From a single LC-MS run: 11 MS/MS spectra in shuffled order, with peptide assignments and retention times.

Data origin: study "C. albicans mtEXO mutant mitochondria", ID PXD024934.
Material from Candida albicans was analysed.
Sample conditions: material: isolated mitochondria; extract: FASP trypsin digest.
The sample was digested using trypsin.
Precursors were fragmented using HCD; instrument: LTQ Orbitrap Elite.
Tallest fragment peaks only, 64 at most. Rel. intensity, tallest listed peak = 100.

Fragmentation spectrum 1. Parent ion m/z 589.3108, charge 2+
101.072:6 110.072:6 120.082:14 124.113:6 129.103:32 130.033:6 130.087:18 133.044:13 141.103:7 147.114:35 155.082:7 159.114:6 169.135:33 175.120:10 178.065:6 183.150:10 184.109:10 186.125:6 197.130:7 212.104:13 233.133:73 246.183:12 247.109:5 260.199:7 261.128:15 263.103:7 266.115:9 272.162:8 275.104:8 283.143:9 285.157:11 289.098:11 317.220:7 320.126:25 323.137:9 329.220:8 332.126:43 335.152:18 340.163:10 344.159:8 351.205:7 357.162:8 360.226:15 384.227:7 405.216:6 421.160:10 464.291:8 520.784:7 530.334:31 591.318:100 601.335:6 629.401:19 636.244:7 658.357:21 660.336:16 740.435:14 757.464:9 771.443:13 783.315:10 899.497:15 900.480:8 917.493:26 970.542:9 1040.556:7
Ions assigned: y1 +K at 147.114, y2 +V at 246.183, y3 +N at 360.226, y5 +GL at 530.334, y6 +V at 629.401, y7 +Q at 757.464, y8 +C(cam) at 917.493, b2 +M(ox)L at 261.128, b3 +C(cam) at 421.160, y1-H2O at 129.103, y1-NH3 at 130.087, y7-NH3 at 740.435, b2-CH4SO at 197.130, b3-CH4SO at 357.162, a2 at 233.133, internal QVG at 285.157, internal VGLN at 384.227, imm(Q) at 101.072, imm(C(cam)) at 133.044
Candidates:
#1 M(ox)LC(cam)QVGLNVK, 99%
Recorded at 55.6 min

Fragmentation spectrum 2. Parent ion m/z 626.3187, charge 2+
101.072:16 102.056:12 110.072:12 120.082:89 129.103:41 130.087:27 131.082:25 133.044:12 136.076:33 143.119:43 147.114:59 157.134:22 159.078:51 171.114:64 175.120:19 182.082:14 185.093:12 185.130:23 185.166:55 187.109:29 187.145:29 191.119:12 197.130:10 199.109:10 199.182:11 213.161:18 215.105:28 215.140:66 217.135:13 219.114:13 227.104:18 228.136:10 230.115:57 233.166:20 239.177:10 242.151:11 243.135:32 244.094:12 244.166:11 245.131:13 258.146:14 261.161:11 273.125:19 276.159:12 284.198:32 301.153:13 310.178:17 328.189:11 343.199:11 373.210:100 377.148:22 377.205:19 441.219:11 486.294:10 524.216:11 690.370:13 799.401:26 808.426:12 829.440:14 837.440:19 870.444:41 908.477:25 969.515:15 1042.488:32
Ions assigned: y1 +K at 147.114, y2 +E at 276.159, y3 +P at 373.210, y4 +I at 486.294, b2 +IE at 243.135, y1-H2O at 129.103, y1-NH3 at 130.087, y2-H2O at 258.146, a2 at 215.140, internal NDF at 377.148, internal NDFF at 524.216, imm(E) at 102.056, imm(F) at 120.082
Candidates:
#1 IENDFFIPEK, 99%
Probable second peptide in the scan: VALVSTIQMYK/2 at m/z 626.86, with b2 at 171.114, b3 at 284.198, y2 at 310.178, y3 at 441.219, y7 at 870.444, y8 at 969.515
Recorded at 90.9 min

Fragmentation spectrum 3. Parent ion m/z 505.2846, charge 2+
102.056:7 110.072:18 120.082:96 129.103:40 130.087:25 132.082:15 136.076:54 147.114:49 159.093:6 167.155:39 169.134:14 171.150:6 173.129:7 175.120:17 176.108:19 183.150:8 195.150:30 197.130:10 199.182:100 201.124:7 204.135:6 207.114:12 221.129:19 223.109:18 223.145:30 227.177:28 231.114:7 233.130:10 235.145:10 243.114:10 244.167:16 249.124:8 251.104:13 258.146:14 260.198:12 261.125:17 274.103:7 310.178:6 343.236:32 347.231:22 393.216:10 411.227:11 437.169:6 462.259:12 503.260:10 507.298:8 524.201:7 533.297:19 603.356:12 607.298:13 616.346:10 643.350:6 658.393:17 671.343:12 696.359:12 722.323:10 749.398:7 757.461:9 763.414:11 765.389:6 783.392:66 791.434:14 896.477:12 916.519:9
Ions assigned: y1 +K at 147.114, y2 +L at 260.198, y3 +S at 347.231, y4 +D at 462.259, y5 +A at 533.297, y6 +Y at 696.359, y7 +S at 783.392, y8 +L at 896.477, b2 +LL at 227.177, y1-H2O at 129.103, y1-NH3 at 130.087, y5-H2O 2+ at 258.146, y7-H2O at 765.389, a2 at 199.182, internal ADS at 274.103, internal SYAD at 437.169, imm(Y) at 136.076
Candidates:
#1 LLSYADSLK, 99%
Recorded at 64.3 min

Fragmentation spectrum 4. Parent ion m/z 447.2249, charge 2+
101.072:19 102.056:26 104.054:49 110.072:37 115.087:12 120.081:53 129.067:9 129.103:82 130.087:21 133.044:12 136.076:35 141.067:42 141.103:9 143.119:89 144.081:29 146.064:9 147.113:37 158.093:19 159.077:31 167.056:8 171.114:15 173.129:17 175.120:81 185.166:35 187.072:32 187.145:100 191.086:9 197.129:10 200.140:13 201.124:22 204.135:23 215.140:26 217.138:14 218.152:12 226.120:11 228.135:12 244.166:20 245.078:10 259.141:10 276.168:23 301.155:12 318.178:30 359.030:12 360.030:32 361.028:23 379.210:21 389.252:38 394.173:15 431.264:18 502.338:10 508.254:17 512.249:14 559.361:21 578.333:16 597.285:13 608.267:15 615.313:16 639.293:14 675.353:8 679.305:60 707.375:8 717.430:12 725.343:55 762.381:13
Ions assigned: y1 +K at 147.113, y2 +G at 204.135, y3 +N at 318.178, y4 +L at 431.264, y5 +F at 578.333, y6 +E at 707.375, b2 +AD at 187.072, y1-H2O at 129.103, y1-NH3 at 130.087, y3-NH3 at 301.155, a2 at 159.077, imm(E) at 102.056, imm(F) at 120.081
Candidates:
#1 ADEFLNGK, 99%
Recorded at 37.4 min

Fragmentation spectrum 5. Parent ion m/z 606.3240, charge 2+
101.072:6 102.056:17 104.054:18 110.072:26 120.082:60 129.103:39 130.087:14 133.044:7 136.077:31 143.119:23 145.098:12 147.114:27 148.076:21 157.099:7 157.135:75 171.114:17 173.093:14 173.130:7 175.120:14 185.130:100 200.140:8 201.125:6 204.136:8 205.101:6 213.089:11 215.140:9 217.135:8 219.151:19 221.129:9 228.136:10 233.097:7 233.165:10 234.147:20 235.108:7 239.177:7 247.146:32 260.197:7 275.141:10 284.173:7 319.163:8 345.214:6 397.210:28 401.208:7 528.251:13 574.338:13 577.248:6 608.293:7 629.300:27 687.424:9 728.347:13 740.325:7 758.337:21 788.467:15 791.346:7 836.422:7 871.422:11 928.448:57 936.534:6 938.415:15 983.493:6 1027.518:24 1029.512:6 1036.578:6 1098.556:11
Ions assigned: y1 +K at 147.114, y2 +S at 234.147, y3 +Y at 397.210, y4 +M at 528.251, y5 +T at 629.300, y6 +E at 758.337, y7 +L at 871.422, y8 +G at 928.448, y9 +V at 1027.518, y10 +A at 1098.556, b2 +LA at 185.130, y1-H2O at 129.103, y1-NH3 at 130.087, a2 at 157.135, internal AV-CO at 143.119, internal VG at 157.099, internal AV at 171.114, internal TM-CO at 205.101, internal AVG at 228.136, internal TM at 233.097, internal GLET at 401.208, imm(E) at 102.056, imm(M) at 104.054, imm(Y) at 136.077
Candidates:
#1 LAVGLETMYSK, 99%
Recorded at 84.2 min

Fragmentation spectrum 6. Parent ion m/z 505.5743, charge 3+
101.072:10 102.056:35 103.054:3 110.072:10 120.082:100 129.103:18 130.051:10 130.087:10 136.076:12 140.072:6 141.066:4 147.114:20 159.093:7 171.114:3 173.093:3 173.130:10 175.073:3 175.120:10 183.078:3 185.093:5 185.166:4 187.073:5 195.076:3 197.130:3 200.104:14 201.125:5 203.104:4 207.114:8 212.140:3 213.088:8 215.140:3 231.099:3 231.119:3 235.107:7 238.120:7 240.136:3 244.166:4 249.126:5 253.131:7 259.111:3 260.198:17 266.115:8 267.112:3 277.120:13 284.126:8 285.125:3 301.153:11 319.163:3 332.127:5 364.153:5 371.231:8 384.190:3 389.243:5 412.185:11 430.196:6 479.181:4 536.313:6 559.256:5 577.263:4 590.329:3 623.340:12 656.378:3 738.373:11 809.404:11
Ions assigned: y1 +K at 147.114, y2 +L at 260.198, y3 +E at 389.243, y4 +F at 536.313, y5 +S at 623.340, y6 +D at 738.373, y7 +A at 809.404, b2 +ET at 231.099, b4 +AQ at 430.196, b5 +F at 577.263, y1-H2O at 129.103, y1-NH3 at 130.087, y3-H2O at 371.231, b2-H2O at 213.088, b3-H2O at 284.126, b4-H2O at 412.185, b5-H2O at 559.256, a1 at 102.056, a2 at 203.104, internal TA at 173.093, internal AD at 187.073, internal AQ at 200.104, internal SF-CO at 207.114, internal SF at 235.107, internal FE-CO at 249.126, internal FE-H2O at 259.111, internal FE at 277.120, internal TAQ at 301.153, internal SFE at 364.153, internal DSFE at 479.181, imm(Q) at 101.072, imm(F) at 120.082
Candidates:
#1 ETAQFEADSFELK, 99%
Recorded at 89.1 min

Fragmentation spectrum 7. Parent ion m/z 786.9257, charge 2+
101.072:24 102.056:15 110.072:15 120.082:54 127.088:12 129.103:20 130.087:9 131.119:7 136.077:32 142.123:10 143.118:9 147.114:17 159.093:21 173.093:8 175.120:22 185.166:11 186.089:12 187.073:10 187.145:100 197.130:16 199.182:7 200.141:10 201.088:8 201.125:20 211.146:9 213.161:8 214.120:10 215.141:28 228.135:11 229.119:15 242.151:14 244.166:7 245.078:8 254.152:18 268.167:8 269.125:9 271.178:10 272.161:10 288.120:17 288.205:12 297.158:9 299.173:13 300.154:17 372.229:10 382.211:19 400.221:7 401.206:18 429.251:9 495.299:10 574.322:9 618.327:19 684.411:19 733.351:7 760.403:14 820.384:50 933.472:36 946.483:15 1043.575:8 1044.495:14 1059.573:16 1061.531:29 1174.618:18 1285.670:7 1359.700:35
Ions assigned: y1 +K at 147.114, y5 at 574.322, y6 +W at 760.403, y7 +W at 946.483, y8 +L at 1059.573, b2 +LT at 215.141, b3 +G at 272.161, b4 +E at 401.206, y1-H2O at 129.103, y1-NH3 at 130.087, b2-H2O at 197.130, b3-H2O at 254.152, a2 at 187.145, a3 at 244.166, internal TGE at 288.120, internal NLA at 299.173, imm(E) at 102.056, imm(W) at 159.093
Candidates:
#1 LTGEILWWNLAEK, 99%
Probable second peptide in the scan: TIGGALQISDNSELR/2 at m/z 787.42, with y1 at 175.120, y2 at 288.205, b5 at 400.221, y5 at 618.327, y6 at 733.351, y7 at 820.384, y8 at 933.472, y9 at 1061.531, y10 at 1174.618, y13 at 1359.700
Recorded at 143.5 min

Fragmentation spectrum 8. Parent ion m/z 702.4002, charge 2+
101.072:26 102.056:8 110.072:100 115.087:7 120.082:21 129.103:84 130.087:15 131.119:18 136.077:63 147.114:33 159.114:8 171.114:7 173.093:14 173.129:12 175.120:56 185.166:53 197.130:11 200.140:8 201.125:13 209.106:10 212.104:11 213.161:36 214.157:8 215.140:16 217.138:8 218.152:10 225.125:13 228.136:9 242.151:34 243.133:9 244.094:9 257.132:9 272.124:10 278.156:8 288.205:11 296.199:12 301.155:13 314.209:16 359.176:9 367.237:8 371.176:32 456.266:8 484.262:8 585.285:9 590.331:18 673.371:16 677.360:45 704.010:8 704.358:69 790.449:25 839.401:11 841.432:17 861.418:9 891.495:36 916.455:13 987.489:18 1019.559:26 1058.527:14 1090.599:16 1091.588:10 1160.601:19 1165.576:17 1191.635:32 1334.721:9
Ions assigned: y1 +R at 175.120, y2 +L at 288.205, y6 at 590.331, y7 +S at 677.360, y8 +I at 790.449, y9 +T at 891.495, y10 +Q at 1019.559, y11 +A at 1090.599, y12 +T at 1191.635, b2 +IV at 213.161, b3 +T at 314.209, b3-H2O at 296.199, b4-H2O at 367.237, a2 at 185.166, internal TAQ at 301.155, imm(Q) at 101.072
Candidates:
#1 IVTAQTISGTGSLR, 99%
Recorded at 66.0 min

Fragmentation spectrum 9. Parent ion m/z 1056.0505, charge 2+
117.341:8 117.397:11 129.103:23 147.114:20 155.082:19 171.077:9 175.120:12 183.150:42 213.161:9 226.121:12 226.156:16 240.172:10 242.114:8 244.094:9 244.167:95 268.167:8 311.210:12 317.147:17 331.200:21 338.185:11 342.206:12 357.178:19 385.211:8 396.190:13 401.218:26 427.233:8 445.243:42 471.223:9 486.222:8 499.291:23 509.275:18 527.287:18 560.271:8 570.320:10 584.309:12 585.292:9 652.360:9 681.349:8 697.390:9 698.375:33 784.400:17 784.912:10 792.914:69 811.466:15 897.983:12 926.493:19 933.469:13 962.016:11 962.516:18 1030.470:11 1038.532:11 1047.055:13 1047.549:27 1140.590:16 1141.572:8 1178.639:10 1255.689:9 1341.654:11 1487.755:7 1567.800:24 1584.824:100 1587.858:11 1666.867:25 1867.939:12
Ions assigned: y1 +K at 147.114, y2 +P at 244.167, y3 +S at 331.200, y4 +N at 445.243, y5 +D at 560.271, y8 +PYL at 933.469, y14 at 1584.824, y14 2+ at 792.914, y16 2+ +PI at 897.983, y17 2+ +G at 926.493, y18 2+ +A at 962.016, b4 at 317.147, b6 +PI at 527.287, b12 at 1178.639, b16 at 1666.867, b18 +NS at 1867.939, y1-H2O at 129.103, y2-H2O at 226.156, y4-H2O at 427.233, y14-NH3 at 1567.800, y14-NH3 2+ at 784.400, b2-H2O at 171.077, b3-H2O at 242.114, b5-H2O at 396.190, b6-H2O at 509.275, a6 at 499.291, prec-H2O 2+ at 1047.055, prec-NH3 2+ at 1047.549, internal GP at 155.082, internal AGP at 226.121, internal GPI at 268.167, internal PGNNLR at 652.360, y18 2+ M+1 at 962.516
Candidates:
#1 TSAGPIPGNNLRPYLDNSPK, 99%
Recorded at 75.7 min

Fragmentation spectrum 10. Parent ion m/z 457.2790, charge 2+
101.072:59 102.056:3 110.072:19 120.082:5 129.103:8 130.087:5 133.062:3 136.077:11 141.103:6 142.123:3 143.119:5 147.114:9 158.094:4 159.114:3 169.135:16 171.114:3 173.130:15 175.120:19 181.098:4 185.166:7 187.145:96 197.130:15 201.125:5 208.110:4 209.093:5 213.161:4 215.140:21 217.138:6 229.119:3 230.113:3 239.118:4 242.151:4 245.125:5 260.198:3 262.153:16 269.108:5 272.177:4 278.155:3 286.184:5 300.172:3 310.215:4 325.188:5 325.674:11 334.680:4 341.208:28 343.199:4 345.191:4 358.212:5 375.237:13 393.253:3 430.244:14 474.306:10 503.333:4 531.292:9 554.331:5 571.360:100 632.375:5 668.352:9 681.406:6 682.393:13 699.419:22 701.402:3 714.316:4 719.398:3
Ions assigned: y1 +R at 175.120, y2 +S at 262.153, y3 +I at 375.237, y4 +V at 474.306, y5 +P at 571.360, y5 2+ at 286.184, y6 +Q at 699.419, b2 +TL at 215.140, b3 +Q at 343.199, y1-NH3 at 158.094, y2-NH3 at 245.125, y3-NH3 at 358.212, y5-NH3 at 554.331, y6-H2O at 681.406, y6-NH3 at 682.393, y6-H2O 2+ at 341.208, b2-H2O at 197.130, b3-H2O at 325.188, a2 at 187.145, internal IS-CO at 173.130, internal VI-CO at 185.166, internal IS at 201.125, internal VI at 213.161, internal LQ at 242.151, internal PVI at 310.215, imm(Q) at 101.072
Candidates:
#1 TLQPVISR, 99%
Recorded at 42.2 min

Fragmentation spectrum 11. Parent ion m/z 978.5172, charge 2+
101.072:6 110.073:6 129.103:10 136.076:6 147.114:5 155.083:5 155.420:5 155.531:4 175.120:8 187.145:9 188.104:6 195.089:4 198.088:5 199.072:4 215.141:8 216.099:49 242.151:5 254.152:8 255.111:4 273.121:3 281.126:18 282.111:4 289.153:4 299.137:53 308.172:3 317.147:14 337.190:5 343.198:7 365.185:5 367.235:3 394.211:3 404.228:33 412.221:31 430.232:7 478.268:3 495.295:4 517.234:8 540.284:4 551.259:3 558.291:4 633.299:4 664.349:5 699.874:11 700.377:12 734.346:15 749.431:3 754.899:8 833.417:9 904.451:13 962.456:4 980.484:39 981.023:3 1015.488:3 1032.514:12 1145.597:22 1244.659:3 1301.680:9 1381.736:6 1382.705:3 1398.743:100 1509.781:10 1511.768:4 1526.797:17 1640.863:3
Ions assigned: y1 +R at 175.120, y4 +GAT at 404.228, y6 +ND at 633.299, y7 +T at 734.346, y8 +V at 833.417, y9 +A at 904.451, y10 +Q at 1032.514, y11 +L at 1145.597, y12 +V at 1244.659, y13 +G at 1301.680, y14 +P at 1398.743, y14 2+ at 699.874, y15 +Q at 1526.797, b2 +NT at 216.099, b3 +T at 317.147, b4 +I at 430.232, b5 +Q at 558.291, y10-NH3 at 1015.488, y15-NH3 at 1509.781, y15-H2O 2+ at 754.899, b2-H2O at 198.088, b2-NH3 at 199.072, b3-H2O at 299.137, b4-H2O at 412.221, b5-H2O at 540.284, a2 at 188.104, a3 at 289.153, internal PG at 155.083, internal TI-CO at 187.145, internal TI at 215.141, internal IQ at 242.151, internal PGV at 254.152, internal TIQ at 343.198, internal PGVL at 367.235, internal PGVLQ at 495.295, imm(Q) at 101.072, y14 2+ M+1 at 700.377
Candidates:
#1 NTTIQPGVLQAVTNDGATR, 99%
Recorded at 85.9 min